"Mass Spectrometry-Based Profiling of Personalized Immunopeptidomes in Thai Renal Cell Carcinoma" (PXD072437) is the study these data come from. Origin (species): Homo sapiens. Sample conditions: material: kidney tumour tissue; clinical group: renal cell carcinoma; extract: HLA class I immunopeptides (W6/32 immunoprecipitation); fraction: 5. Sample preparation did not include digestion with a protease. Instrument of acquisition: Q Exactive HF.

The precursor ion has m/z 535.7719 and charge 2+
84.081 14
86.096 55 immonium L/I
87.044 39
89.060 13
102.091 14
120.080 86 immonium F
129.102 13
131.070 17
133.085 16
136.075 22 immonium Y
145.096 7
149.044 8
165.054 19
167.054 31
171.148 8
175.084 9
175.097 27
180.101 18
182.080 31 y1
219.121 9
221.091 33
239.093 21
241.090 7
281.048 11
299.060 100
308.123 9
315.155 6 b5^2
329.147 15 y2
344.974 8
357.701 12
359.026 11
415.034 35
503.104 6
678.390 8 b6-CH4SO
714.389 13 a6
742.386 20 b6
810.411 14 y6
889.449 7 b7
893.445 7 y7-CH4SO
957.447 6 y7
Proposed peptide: LM[Oxidation]DRPIFY - 0.99
PTMs: oxidation on M2
Theoretical neutral mass: 1069.5267 Da
Precursor error: +2.4 ppm
Cleavages seen: 5 of 7
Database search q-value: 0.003
Precursor neutral mass: 1069.529 Da
Residues whose order the peaks leave open: D3-P5